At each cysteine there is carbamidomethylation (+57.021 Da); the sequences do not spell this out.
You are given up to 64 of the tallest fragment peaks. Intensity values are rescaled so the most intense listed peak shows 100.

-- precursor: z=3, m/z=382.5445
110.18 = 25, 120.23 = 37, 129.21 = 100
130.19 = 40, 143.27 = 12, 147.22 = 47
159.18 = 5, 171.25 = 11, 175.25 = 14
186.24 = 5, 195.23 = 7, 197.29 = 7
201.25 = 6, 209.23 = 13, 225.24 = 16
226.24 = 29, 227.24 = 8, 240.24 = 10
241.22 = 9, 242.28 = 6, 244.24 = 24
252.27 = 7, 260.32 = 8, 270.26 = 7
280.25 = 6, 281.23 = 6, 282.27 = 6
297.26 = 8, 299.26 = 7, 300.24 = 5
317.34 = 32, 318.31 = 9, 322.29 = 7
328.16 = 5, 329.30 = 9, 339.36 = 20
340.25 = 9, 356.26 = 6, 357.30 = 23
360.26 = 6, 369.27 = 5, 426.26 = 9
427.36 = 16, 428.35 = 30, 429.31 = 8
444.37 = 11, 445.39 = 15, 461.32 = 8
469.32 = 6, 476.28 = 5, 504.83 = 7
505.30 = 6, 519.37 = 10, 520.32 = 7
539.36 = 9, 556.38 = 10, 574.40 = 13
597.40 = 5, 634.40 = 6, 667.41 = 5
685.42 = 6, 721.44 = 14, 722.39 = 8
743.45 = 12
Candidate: DKISQEQGIK
Match probability: 99%
Next best: none in contention
Mods: none
Molecular formula: C48H84N14O18
Share of listed intensity explained: 50%
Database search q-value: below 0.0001
Taxon: Nitrosopumilus maritimus
Measured neutral mass: 1144.612 Da
Marked peaks:
mz,ion
129.21,y1-H2O
147.22,y1
159.18,y3^2
226.24,b2-H2O
244.24,b2
260.32,y2
299.26,y3-H2O
317.34,y3
329.30,a3
339.36,b3-H2O
357.30,b3
426.26,b4-H2O
427.36,b4-NH3 or y4-H2O
428.35,y4-NH3
429.31,y4-NH3 iso1
444.37,b4
445.39,y4
556.38,y5-H2O
574.40,y5
685.42,y6-NH3

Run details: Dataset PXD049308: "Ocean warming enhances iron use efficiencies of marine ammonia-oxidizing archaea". The biological material was derived from Nitrosopumilus maritimus SCM1. Mid-exponential cells; proteins extracted by modified bead-beating method, trypsin digested; LC-MS/MS on Dionex nanoLC coupled to Thermo Orbitrap Fusion. The sample: strain: SCM1; material: whole cells; medium: trace metal clean medium with 1 mM ammonia. Digestion was done with trypsin. Acquisition instrument: Orbitrap Fusion. Fragments were measured at unit resolution, so match them within 0.5 m/z.